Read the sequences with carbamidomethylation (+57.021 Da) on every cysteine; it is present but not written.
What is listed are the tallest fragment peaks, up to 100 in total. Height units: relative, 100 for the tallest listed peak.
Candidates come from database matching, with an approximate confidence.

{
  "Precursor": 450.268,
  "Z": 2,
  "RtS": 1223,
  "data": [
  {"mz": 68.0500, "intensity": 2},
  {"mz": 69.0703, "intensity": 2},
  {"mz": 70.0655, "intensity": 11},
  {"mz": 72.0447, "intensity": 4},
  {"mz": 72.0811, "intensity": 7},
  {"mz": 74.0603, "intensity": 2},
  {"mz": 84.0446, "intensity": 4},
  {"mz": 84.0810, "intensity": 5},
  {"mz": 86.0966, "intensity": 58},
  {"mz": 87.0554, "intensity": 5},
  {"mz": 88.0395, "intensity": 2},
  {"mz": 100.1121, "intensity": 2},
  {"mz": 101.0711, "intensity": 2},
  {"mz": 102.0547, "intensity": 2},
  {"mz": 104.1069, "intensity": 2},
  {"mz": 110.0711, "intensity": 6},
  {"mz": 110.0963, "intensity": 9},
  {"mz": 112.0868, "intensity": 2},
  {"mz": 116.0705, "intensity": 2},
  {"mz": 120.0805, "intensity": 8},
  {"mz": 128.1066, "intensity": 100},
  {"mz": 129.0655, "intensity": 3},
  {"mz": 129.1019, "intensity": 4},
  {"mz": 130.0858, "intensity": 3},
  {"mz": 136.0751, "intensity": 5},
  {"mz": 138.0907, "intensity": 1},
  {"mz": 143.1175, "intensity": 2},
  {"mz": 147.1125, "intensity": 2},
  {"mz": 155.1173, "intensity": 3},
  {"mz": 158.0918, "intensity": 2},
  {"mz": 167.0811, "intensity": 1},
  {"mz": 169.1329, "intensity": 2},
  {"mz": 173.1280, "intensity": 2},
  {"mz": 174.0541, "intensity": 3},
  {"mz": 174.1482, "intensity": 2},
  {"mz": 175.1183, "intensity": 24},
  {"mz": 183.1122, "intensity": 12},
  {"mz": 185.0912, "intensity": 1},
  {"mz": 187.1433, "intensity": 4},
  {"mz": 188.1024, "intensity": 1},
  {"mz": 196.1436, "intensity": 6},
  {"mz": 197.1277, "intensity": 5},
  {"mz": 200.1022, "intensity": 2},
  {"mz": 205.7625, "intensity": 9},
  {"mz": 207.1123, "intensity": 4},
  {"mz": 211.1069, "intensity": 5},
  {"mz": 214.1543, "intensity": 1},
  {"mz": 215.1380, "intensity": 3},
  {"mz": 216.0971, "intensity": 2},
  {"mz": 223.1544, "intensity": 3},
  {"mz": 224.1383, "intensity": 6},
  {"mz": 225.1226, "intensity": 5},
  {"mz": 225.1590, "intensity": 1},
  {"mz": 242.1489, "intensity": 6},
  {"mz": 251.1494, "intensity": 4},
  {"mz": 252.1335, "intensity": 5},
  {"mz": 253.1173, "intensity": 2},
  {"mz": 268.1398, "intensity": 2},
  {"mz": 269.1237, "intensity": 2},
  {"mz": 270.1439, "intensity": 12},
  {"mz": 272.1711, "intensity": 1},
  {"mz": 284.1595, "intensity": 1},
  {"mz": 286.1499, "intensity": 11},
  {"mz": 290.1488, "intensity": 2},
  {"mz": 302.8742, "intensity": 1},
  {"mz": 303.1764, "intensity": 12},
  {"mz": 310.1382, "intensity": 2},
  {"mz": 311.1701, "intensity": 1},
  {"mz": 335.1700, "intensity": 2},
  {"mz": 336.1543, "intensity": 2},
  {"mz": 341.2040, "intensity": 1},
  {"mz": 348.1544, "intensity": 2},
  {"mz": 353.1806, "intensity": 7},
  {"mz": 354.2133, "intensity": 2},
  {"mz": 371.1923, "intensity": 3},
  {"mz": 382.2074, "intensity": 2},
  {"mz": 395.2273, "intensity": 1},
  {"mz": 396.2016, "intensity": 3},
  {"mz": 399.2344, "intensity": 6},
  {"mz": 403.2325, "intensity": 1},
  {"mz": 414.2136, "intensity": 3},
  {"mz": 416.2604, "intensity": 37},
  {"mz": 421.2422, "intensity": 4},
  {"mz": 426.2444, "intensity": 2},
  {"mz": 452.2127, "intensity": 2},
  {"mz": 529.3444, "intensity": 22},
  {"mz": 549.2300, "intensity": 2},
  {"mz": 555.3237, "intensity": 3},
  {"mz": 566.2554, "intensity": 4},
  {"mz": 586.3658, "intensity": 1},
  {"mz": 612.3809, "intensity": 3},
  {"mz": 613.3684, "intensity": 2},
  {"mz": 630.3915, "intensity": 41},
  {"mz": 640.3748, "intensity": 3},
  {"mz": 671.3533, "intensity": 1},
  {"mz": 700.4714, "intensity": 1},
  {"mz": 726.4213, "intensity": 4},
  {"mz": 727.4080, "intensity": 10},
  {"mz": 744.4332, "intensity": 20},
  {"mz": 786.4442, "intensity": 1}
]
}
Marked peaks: y1 +R = 175.12; y2 +Q = 303.18; y3 +L = 416.26; y4 +L = 529.34; y5 +T = 630.39; y6 +N = 744.43; b2 +(+42.01)-LN = 270.14; b3 +T = 371.19; y1-NH3 = 158.09; y2-NH3 = 286.15; y3-NH3 = 399.23; y5-H2O = 612.38; y5-NH3 = 613.37; y6-H2O = 726.42; y6-NH3 = 727.41; b2-H2O = 252.13; b2-NH3 = 253.12; b3-H2O = 353.18; a1 = 128.11; a2 = 242.15; int(TL-CO) = 187.14; int(NT-CO) = 188.10; int(TL-H2O) = 197.13; int(TL) = 215.14; int(NT) = 216.10; immonium T = 74.06; immonium Q-NH3 = 84.04; immonium L/I = 86.10; immonium N = 87.06; immonium Q = 101.07; immonium R-NH3 = 112.09
Peptide call: (+42.01)-LNTLLQR - 80%
Neutral mass: 898.521 Da

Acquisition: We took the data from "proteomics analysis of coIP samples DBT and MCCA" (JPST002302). Sample: Mus musculus. Sample conditions: genotype: wild type; treatment: anti-MCCA antibody pull-down. Proteolysis: trypsin. Instrument and fragmentation method: Q Exactive, HCD.